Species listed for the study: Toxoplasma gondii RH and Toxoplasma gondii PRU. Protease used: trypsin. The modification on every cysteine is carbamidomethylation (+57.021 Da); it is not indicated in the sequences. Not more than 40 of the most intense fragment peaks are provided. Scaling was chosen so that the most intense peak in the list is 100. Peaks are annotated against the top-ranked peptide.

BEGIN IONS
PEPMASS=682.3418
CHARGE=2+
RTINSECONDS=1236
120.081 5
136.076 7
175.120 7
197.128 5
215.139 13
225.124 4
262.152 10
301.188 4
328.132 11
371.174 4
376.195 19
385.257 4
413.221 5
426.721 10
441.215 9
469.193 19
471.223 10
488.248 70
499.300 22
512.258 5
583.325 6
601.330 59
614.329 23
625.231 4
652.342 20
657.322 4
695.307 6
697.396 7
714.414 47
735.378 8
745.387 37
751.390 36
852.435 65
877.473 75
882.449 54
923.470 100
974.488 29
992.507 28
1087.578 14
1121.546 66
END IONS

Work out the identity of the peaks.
{"175.120": "y1 +R", "262.152": "y2 +S", "488.248": "y4 +PE", "601.330": "y5 +L", "714.414": "y6 +L", "877.473": "y7 +Y", "992.507": "y8 +D", "1121.546": "y9 +E", "471.223": "y4-NH3", "583.325": "y5-H2O", "697.396": "y6-NH3", "974.488": "y8-H2O", "225.124": "b2-H2O", "469.193": "b4-H2O", "215.139": "a2", "136.076": "imm. Y"}

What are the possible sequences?
ELEDYLLPESR, 99%

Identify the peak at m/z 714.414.
The ion y6 accounts for m/z 714.414: the last 6 residues (LLPESR), charge 1+.

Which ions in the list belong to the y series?
y1, y2, y4, y5, y6, y7, y8 and y9.